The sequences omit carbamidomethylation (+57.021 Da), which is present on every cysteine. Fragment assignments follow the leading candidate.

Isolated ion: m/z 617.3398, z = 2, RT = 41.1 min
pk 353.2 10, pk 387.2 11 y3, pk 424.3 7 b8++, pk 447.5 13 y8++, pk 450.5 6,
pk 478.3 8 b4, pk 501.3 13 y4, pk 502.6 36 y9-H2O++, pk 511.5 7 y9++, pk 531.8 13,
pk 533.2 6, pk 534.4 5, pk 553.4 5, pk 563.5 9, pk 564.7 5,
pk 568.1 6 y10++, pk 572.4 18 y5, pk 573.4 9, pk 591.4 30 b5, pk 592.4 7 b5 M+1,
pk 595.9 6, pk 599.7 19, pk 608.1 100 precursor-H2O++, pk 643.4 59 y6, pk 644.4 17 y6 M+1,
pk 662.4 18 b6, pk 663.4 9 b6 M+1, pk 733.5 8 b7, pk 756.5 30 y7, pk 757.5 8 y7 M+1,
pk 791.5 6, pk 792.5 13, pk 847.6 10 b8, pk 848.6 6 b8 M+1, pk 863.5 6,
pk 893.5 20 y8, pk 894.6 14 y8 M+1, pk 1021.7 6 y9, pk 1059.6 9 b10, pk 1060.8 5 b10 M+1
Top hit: VLQHLAANPDR
Estimated probability: 99%
Elemental formula: C53H88N18O16 | Intensity explained: 80% | Cleavages seen: 9 of 10 | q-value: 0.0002 | Source protein: Glucose-6-phosphate isomerase (pgi, Q1CX51) | Organism: Myxococcus xanthus | Measured neutral mass: 1232.665 Da | Order not shown by the fragments: P9-D10

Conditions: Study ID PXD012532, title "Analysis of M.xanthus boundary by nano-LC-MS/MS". The biological source of the sample is Myxococcus xanthus DK 1622. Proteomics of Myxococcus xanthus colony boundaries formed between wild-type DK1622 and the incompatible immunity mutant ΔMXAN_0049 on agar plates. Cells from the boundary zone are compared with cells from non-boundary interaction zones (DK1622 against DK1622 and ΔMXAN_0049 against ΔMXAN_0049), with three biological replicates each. Conditions of this sample: strain: DK1622; material: colony cells from interaction zone; medium: CTT agar (1.5%); pairing: wild type with wild type (non-boundary); genotype: wild type. Proteins were cut into peptides with trypsin. Instrument used: LTQ Orbitrap Velos. Fragmentation used: CID. Fragment m/z values are accurate only to about 0.5.